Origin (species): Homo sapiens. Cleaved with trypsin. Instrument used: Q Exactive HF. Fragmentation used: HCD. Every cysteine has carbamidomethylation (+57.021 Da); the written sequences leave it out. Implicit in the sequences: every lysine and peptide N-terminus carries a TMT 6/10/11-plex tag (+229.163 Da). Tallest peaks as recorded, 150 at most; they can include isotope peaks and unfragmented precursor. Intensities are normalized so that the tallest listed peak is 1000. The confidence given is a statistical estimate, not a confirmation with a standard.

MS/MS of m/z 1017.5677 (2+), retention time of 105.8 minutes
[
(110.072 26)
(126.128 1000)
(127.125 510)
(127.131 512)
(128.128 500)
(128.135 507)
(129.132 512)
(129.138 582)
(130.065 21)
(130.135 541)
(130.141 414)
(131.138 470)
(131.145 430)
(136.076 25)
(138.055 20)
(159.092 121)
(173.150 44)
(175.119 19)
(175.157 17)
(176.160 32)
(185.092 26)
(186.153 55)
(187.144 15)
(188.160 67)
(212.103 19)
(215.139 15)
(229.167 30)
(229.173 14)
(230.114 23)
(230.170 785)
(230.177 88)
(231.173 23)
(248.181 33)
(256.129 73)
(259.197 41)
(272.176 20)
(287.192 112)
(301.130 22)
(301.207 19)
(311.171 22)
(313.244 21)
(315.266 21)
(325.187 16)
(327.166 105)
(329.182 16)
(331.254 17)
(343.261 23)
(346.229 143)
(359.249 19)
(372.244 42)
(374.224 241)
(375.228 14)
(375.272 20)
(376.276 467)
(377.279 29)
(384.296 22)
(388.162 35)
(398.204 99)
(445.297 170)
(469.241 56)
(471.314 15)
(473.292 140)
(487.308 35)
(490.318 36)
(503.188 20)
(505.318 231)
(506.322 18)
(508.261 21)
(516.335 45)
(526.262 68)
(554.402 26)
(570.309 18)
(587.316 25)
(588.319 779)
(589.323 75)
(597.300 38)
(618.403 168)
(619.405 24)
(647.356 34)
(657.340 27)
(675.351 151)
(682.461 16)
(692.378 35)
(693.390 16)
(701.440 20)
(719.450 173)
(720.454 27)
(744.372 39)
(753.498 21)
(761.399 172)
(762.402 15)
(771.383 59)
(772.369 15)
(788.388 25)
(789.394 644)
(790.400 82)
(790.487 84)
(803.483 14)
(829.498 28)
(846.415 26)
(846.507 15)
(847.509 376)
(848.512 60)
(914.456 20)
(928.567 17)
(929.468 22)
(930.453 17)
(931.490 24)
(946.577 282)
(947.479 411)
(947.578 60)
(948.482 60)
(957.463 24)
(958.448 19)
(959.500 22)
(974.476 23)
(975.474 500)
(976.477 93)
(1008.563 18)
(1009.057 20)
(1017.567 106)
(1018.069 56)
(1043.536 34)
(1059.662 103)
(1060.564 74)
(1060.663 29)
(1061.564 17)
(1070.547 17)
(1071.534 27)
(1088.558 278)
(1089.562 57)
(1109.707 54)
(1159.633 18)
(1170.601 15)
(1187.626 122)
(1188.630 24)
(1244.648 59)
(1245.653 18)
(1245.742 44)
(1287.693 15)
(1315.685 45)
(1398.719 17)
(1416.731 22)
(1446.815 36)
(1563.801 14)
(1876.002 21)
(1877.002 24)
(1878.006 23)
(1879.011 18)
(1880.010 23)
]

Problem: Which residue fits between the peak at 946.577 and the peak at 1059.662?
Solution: Subtraction gives 113.085, which matches the residue mass of leucine or isoleucine (L/I) (113.084).

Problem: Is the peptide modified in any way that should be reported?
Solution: No modifications to list.

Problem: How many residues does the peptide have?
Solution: Its length is 15 residues.

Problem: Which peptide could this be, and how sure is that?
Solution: GSVDSNWIVGATLEK (0.99)

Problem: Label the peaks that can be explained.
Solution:
ion	m/z
reporter ion	126.128
reporter ion	127.125
reporter ion	127.131
reporter ion	128.128
reporter ion	128.135
reporter ion	129.132
reporter ion	129.138
reporter ion	130.135
reporter ion	130.141
reporter ion	131.138
reporter ion	131.145
imm W	159.092
int(TL-CO)	187.144
int(GAT-H2O)	212.103
int(TL)	215.139
int(GAT)	230.114
whole tag	230.170
whole tag isotope	231.173
a1	259.197
b1	287.192
int(NW)	301.130
int(VGAT)	329.182
a2	346.229
y1-NH3	359.249
b2	374.224
b2 isotope	375.228
y1	376.276
y1 isotope	377.279
int(SNW)	388.162
a3	445.297
b3	473.292
y2-H2O	487.308
int(DSNW)	503.188
y2	505.318
y2 isotope	506.322
b4-H2O	570.309
b4	588.319
b4 isotope	589.323
y3	618.403
y3 isotope	619.405
a5	647.356
b5-H2O	657.340
b5	675.351
y4-H2O	701.440
y4	719.450
y4 isotope	720.454
a6	761.399
a6 isotope	762.402
b6-H2O	771.383
b6-NH3	772.369
b6	789.394
b6 isotope	790.400
y5	790.487
y6-H2O	829.498
y6	847.509
y6 isotope	848.512
y7-H2O	928.567
y7	946.577
a7	947.479
y7 isotope	947.578
a7 isotope	948.482
b7-H2O	957.463
b7-NH3	958.448
b7	975.474
b7 isotope	976.477
precursor-H2O++	1008.563
precursor-H2O++ isotope	1009.057
precursor++	1017.567
precursor++ isotope	1018.069
y8	1059.662
a8	1060.564
y8 isotope	1060.663
a8 isotope	1061.564
b8-H2O	1070.547
b8-NH3	1071.534
b8	1088.558
b8 isotope	1089.562
a9	1159.633
b9-NH3	1170.601
b9	1187.626
b9 isotope	1188.630
b10	1244.648
b10 isotope	1245.653
y9	1245.742
a11	1287.693
b11	1315.685
b12-H2O	1398.719
b12	1416.731
y11	1446.815

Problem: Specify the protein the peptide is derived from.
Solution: Mitochondrial import receptor subunit TOM40 homolog (TOMM40, O96008), residues 316 to 330.

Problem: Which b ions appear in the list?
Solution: b1, b2, b3, b4, b5, b6, b7, b8, b9, b10, b11 and b12.

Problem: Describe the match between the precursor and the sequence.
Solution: Error in ppm: +0.5 (calculated m/z 1017.5672).

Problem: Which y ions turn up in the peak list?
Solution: y1, y2, y3, y4, y5, y6, y7, y8, y9 and y11.